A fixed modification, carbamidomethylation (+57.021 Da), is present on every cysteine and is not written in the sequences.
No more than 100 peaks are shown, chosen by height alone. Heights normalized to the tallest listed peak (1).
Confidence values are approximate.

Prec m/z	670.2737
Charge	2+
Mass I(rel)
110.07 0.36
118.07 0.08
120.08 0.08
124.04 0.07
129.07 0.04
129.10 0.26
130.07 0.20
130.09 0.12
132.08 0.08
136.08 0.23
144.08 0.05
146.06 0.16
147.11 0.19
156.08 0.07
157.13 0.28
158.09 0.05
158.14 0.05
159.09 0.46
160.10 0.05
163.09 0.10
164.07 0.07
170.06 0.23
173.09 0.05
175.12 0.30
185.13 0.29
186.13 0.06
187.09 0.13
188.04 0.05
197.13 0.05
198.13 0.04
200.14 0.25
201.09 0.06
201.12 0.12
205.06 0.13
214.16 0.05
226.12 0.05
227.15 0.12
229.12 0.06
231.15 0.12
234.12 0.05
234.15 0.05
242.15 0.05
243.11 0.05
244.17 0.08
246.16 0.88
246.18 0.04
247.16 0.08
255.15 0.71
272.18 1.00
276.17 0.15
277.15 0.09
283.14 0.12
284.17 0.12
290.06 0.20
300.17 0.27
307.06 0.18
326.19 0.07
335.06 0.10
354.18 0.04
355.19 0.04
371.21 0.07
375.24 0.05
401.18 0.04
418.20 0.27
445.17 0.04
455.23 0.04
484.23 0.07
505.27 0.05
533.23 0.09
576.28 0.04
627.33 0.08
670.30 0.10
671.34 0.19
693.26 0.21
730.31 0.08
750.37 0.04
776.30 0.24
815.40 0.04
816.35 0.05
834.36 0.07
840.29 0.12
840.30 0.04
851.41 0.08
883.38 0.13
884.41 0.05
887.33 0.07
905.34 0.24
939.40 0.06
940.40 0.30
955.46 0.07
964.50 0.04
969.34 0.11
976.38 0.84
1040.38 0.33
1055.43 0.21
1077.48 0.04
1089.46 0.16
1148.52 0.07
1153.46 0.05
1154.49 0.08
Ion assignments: 158.09: y1-NH3, 159.09: immonium W, 160.10: immonium W iso1, 175.12: y1, 246.16: y2, 247.16: y2 iso1, 272.18: a2, 300.17: b2, 371.21: b3, 401.18: y4-NH3, 418.20: y4, 533.23: y5, 693.26: y6, 776.30: y7-CH4SO, 840.29: y7, 905.34: y8-CH4SO, 969.34: y8, 976.38: y9-CH4SO, 1040.38: y9, 1089.46: y10-CH4SO, 1153.46: y10
Sequence: WLAEM[+15.9949]CDGDAR (0.99)
Intensity explained: 40%
Bond coverage: 9 of 10
Precursor neutral mass: 1338.533 Da

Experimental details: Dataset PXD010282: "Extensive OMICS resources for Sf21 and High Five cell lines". Species in the dataset: Spodoptera frugiperda and Trichoplusia ni. Experimental condition: strain: Sf21; material: cells; extract: tryptic peptides, high pH reversed-phase prefractionated; method: MaxQuant Andromeda peak list, HCD FTMS. Digestion protease: trypsin. Fragment peaks have been charge-reduced to 1+ wherever their charge could be determined.